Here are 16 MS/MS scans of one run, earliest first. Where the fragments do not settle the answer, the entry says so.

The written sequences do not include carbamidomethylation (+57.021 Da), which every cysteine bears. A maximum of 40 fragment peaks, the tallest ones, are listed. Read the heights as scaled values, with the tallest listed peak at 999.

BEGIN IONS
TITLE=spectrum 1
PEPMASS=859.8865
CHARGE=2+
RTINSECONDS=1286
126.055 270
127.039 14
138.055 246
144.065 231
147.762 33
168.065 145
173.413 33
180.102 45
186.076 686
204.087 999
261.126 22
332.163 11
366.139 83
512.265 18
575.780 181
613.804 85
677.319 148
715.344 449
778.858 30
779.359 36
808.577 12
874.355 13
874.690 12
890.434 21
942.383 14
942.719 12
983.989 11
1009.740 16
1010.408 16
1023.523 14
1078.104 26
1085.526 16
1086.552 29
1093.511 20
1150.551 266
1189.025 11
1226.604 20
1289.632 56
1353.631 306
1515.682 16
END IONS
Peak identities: none
Ranking: no confident match

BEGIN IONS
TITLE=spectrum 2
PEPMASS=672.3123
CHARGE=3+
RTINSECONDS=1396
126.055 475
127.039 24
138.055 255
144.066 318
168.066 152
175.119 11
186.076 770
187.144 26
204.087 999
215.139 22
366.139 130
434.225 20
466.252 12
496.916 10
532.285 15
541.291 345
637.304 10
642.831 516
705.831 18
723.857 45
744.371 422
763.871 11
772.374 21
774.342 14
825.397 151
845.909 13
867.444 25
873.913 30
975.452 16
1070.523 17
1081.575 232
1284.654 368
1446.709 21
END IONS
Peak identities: none
Ranking: unknown

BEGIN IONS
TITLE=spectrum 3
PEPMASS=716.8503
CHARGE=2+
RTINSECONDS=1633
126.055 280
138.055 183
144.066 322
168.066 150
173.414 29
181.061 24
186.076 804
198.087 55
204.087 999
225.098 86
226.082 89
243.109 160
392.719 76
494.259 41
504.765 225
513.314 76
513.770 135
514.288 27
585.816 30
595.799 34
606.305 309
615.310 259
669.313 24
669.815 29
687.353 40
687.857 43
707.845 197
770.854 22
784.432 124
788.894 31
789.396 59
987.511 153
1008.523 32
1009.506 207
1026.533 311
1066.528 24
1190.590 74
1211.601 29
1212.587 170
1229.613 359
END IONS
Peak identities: none
Ranking: not identified

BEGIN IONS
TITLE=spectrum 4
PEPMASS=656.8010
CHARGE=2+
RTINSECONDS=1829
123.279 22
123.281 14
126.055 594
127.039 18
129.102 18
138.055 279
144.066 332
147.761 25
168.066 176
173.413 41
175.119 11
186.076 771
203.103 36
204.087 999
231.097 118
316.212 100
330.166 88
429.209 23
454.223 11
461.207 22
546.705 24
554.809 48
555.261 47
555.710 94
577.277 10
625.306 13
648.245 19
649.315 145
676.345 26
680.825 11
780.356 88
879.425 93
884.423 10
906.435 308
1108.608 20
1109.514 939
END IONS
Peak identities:
m/z 175.119: y1 +R
m/z 577.277: y5
m/z 676.345: y6 +V
m/z 231.097: b2 +TE
m/z 330.166: b3 +V
m/z 461.207: b4 +M
m/z 429.209: y4-NH3
m/z 203.103: a2
m/z 138.055: HexNAc fragment oxonium
m/z 144.066: HexNAc fragment oxonium
m/z 168.066: HexNAc-2H2O oxonium
m/z 186.076: HexNAc-H2O oxonium
m/z 204.087: HexNAc oxonium
m/z 555.261: Y1²⁺
m/z 906.435: Y0
m/z 1109.514: Y1
Ranking:
1) TEVMPSSR plus O-linked sugar of composition HexNAc2 (+406.159 Da), site not determined, good, 90%

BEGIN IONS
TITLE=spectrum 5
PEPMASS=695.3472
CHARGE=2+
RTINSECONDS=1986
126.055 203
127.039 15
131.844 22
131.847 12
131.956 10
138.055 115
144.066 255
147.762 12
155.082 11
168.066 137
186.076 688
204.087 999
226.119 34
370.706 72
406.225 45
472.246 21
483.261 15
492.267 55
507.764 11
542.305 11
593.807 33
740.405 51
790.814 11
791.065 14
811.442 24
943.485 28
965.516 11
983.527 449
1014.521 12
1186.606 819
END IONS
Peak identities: none
Ranking: no confident match

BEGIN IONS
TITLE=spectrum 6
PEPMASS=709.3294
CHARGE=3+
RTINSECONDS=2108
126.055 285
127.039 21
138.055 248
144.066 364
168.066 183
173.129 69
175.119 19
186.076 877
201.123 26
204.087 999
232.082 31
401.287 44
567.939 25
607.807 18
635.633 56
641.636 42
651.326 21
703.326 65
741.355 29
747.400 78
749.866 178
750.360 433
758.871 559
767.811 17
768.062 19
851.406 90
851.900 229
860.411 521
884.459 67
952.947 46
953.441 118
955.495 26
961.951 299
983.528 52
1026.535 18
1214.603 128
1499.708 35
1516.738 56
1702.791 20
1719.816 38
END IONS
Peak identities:
m/z 175.119: y1 +R
m/z 401.287: y3 +IL
m/z 747.400: y7
m/z 884.459: y8 +H
m/z 955.495: y9 +A
m/z 1026.535: y10 +A
m/z 1214.603: y12 +ST
m/z 607.807: y12²⁺
m/z 651.326: y13²⁺ +S
m/z 138.055: HexNAc fragment oxonium
m/z 144.066: HexNAc fragment oxonium
m/z 168.066: HexNAc-2H2O oxonium
m/z 186.076: HexNAc-H2O oxonium
m/z 204.087: HexNAc oxonium
m/z 758.871: Y0²⁺
m/z 860.411: Y1²⁺
m/z 1516.738: Y0
m/z 1719.816: Y1
Ranking:
1) QSSSTAAHGSSDILR plus O-linked sugar of composition HexNAc3 (+609.238 Da), site not determined, good, 90%

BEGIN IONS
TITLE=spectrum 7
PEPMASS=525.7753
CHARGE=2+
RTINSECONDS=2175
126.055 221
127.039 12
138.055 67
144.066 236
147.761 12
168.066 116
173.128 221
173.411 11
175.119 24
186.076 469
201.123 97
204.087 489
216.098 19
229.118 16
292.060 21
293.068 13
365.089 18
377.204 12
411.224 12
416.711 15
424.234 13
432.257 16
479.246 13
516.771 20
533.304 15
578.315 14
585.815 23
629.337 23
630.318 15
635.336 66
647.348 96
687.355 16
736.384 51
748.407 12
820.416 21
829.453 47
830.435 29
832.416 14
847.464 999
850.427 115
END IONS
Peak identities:
m/z 175.119: y1 +R
m/z 432.257: y4 +GVT
m/z 533.304: y5 +T
m/z 647.348: y6 +N
m/z 201.123: b2 +SL
m/z 629.337: y6-H2O
m/z 630.318: y6-NH3
m/z 173.128: a2
m/z 138.055: HexNAc fragment oxonium
m/z 144.066: HexNAc fragment oxonium
m/z 168.066: HexNAc-2H2O oxonium
m/z 186.076: HexNAc-H2O oxonium
m/z 204.087: HexNAc oxonium
m/z 424.234: Y0²⁺
m/z 847.464: Y0
m/z 216.098: int(NT)
Ranking:
1) SLNTGVTR with O-linked sugar of composition HexNAc1 (+203.079 Da); the site is not settled, good, 90%

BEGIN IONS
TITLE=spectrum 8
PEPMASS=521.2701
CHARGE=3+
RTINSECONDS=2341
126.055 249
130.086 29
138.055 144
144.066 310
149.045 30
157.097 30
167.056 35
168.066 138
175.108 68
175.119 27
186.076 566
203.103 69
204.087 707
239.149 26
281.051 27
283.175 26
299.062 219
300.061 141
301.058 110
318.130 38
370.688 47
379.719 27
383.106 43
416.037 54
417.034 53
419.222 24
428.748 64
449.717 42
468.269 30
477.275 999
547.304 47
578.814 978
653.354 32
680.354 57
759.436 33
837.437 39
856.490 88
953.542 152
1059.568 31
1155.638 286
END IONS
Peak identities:
m/z 175.119: y1 +R
m/z 759.436: y7
m/z 856.490: y8 +P
m/z 428.748: y8²⁺
m/z 953.542: y9 +P
m/z 477.275: y9²⁺
m/z 203.103: b2 +TT
m/z 468.269: y9-H2O²⁺
m/z 175.108: a2
m/z 138.055: HexNAc fragment oxonium
m/z 144.066: HexNAc fragment oxonium
m/z 168.066: HexNAc-2H2O oxonium
m/z 186.076: HexNAc-H2O oxonium
m/z 204.087: HexNAc oxonium
m/z 1155.638: Y0
Ranking:
1) TTPPTTATPIR + O-linked sugar of composition HexNAc2 (+406.159 Da) (site open), good, 90%

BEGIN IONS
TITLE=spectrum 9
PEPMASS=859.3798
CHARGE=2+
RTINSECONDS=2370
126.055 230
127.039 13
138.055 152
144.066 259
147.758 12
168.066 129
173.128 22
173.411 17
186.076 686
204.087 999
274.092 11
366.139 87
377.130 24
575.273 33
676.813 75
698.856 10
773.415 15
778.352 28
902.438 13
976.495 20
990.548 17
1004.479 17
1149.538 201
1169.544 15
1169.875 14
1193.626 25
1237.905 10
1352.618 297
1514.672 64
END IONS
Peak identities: none
Ranking: no reliable match

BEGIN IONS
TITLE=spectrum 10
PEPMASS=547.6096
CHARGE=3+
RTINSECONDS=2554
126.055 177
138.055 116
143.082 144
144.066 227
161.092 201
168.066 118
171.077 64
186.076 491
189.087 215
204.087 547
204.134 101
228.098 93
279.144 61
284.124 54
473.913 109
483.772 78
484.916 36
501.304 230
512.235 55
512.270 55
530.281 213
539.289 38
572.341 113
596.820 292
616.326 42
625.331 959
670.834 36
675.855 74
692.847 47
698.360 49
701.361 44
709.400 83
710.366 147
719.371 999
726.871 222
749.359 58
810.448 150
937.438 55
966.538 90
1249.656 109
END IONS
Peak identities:
m/z 204.134: y2 +GK
m/z 501.304: y5 +PSL
m/z 572.341: y6 +A
m/z 709.400: y7 +H
m/z 810.448: y8 +T
m/z 966.538: y10 +GV
m/z 483.772: y10²⁺
m/z 596.820: y12²⁺ +PE
m/z 1249.656: y13 +G
m/z 625.331: y13²⁺
m/z 675.855: y14²⁺ +T
m/z 189.087: b2 +ST
m/z 937.438: b10
m/z 539.289: y11-H2O²⁺
m/z 616.326: y13-H2O²⁺
m/z 171.077: b2-H2O
m/z 228.098: b3-H2O
m/z 161.092: a2
m/z 138.055: HexNAc fragment oxonium
m/z 144.066: HexNAc fragment oxonium
m/z 168.066: HexNAc-2H2O oxonium
m/z 186.076: HexNAc-H2O oxonium
m/z 204.087: HexNAc oxonium
m/z 719.371: Y0²⁺
m/z 284.124: int(GPE)
Ranking:
1) STGPEGVTHAPSLGK plus O-linked sugar of composition HexNAc1 (+203.079 Da), site not determined, good, 90%

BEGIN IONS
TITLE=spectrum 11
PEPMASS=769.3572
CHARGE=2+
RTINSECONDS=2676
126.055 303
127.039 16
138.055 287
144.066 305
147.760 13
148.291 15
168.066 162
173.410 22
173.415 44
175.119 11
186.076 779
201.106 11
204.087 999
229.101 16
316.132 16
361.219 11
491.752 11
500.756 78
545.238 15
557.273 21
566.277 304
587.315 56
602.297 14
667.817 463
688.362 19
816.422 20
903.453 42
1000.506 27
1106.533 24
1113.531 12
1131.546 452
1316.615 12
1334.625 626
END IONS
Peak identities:
m/z 175.119: y1 +R
m/z 361.219: y3 +VS
m/z 587.315: y5 +PE
m/z 688.362: y6 +T
m/z 816.422: y8 +GA
m/z 903.453: y9 +S
m/z 1000.506: y10 +P
m/z 500.756: y10²⁺
m/z 229.101: b2 +MP
m/z 316.132: b3 +S
m/z 545.238: b6 +GAT
m/z 491.752: y10-H2O²⁺
m/z 201.106: a2
m/z 138.055: HexNAc fragment oxonium
m/z 144.066: HexNAc fragment oxonium
m/z 168.066: HexNAc-2H2O oxonium
m/z 186.076: HexNAc-H2O oxonium
m/z 204.087: HexNAc oxonium
m/z 566.277: Y0²⁺
m/z 667.817: Y1²⁺
m/z 1131.546: Y0
m/z 1334.625: Y1
Ranking:
1) MPSGATPEVSR with O-linked sugar of composition HexNAc2 (+406.159 Da) (unlocalised), good, 90%

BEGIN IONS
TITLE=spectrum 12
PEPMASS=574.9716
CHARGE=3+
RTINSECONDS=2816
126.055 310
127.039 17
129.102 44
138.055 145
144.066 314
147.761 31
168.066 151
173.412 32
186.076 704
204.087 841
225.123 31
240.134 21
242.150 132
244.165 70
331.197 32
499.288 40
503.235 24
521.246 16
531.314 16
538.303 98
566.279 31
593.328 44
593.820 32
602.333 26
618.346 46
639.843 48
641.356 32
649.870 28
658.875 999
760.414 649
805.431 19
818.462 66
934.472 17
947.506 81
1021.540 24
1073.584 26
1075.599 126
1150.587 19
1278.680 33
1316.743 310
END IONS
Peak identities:
m/z 244.165: y2 +PK
m/z 331.197: y3 +S
m/z 531.314: y5 +SL
m/z 618.346: y6 +S
m/z 818.462: y8 +SI
m/z 947.506: y9 +E
m/z 1075.599: y10 +K
m/z 538.303: y10²⁺
m/z 602.333: y11²⁺ +Q
m/z 242.150: b2 +IQ
m/z 499.288: b4 +KE
m/z 1073.584: b10
m/z 129.102: y1-H2O
m/z 593.328: y11-H2O²⁺
m/z 593.820: y11-NH3²⁺
m/z 225.123: b2-NH3
m/z 138.055: HexNAc fragment oxonium
m/z 144.066: HexNAc fragment oxonium
m/z 168.066: HexNAc-2H2O oxonium
m/z 186.076: HexNAc-H2O oxonium
m/z 204.087: HexNAc oxonium
m/z 658.875: Y0²⁺
m/z 760.414: Y1²⁺
m/z 1316.743: Y0
Ranking:
1) IQKESISSLSPK with O-linked sugar of composition HexNAc2 (+406.159 Da); the site is not settled, good, 90%

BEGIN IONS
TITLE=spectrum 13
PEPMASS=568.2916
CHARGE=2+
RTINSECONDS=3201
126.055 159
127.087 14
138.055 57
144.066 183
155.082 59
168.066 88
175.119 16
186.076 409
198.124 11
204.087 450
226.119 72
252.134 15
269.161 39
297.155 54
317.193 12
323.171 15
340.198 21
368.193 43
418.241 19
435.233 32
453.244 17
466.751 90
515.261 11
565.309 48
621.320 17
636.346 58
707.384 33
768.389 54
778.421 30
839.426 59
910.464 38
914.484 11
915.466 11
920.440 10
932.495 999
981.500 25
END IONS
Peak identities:
m/z 175.119: y1 +R
m/z 317.193: y3 +AA
m/z 418.241: y4 +T
m/z 565.309: y5 +F
m/z 636.346: y6 +A
m/z 707.384: y7 +A
m/z 778.421: y8 +A
m/z 155.082: b2 +GP
m/z 226.119: b3 +A
m/z 297.155: b4 +A
m/z 368.193: b5 +A
m/z 515.261: b6 +F
m/z 127.087: a2
m/z 198.124: a3
m/z 269.161: a4
m/z 340.198: a5
m/z 138.055: HexNAc fragment oxonium
m/z 144.066: HexNAc fragment oxonium
m/z 168.066: HexNAc-2H2O oxonium
m/z 186.076: HexNAc-H2O oxonium
m/z 204.087: HexNAc oxonium
m/z 466.751: Y0²⁺
m/z 932.495: Y0
Ranking:
1) GPAAAFT[Glycan:O-HexNAc1]AAR, good, 90%
Theoretical neutral mass: 1134.5669 Da

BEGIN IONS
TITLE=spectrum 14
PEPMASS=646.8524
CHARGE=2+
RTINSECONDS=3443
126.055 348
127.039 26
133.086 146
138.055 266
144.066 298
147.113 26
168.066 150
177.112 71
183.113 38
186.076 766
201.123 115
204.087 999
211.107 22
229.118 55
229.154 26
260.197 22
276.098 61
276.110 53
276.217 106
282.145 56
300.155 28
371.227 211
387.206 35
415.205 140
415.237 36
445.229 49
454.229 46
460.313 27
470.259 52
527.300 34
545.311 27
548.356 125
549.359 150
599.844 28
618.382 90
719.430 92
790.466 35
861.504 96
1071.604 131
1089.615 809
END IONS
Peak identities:
m/z 147.113: y1 +K
m/z 260.197: y2 +L
m/z 460.313: y4 +SI
m/z 618.382: y6 +GT
m/z 719.430: y7 +T
m/z 790.466: y8 +A
m/z 861.504: y9 +A
m/z 229.118: b2 +EV
m/z 300.155: b3 +A
m/z 211.107: b2-H2O
m/z 282.145: b3-H2O
m/z 454.229: b5-H2O
m/z 201.123: a2
m/z 138.055: HexNAc fragment oxonium
m/z 144.066: HexNAc fragment oxonium
m/z 168.066: HexNAc-2H2O oxonium
m/z 186.076: HexNAc-H2O oxonium
m/z 204.087: HexNAc oxonium
m/z 545.311: Y0²⁺
m/z 1089.615: Y0
Ranking:
1) EVAATGTSILK and O-linked sugar of composition HexNAc1 (+203.079 Da), position not fixed by the fragments, good, 90%

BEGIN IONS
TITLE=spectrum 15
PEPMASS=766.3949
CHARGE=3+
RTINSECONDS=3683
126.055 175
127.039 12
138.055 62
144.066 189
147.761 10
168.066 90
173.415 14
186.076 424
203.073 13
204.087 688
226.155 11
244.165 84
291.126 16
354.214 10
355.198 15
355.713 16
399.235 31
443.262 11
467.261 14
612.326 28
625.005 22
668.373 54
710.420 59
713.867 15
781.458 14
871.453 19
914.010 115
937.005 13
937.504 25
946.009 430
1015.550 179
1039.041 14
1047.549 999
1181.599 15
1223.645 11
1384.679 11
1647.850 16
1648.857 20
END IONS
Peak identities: none
Ranking: unknown

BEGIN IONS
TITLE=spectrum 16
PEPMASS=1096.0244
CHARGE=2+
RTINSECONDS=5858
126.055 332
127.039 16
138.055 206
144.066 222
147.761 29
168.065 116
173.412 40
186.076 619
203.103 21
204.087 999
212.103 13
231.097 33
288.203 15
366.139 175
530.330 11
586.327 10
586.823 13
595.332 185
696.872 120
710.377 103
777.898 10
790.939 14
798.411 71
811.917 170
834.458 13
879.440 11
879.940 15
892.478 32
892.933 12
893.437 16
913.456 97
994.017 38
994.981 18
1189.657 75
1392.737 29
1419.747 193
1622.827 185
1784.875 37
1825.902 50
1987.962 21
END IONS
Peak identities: none
Ranking: unidentified

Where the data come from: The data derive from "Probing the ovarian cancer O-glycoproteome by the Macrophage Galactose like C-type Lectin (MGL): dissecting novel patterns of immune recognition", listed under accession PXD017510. The origin of the sample is Homo sapiens. Cell lysate or neuraminidase-treated conditioned medium digested with trypsin, C18 cleanup, neuraminidase, VVA lectin weak affinity chromatography enrichment of Tn glycopeptides, StageTip desalting; nanoLC Orbitrap Fusion with top-5 HCD and ETD fragmentation. Experimental condition: strain: OVCAR-3; material: total cell lysate; genotype: COSMC knockout (SimpleCell); medium: RPMI 1640 with 10% fetal calf serum; health: ovarian cancer; extract: VVA lectin weak affinity chromatography Tn-glycopeptide enrichment. Protein digestion was performed with trypsin. Acquisition: HCD on Orbitrap Fusion.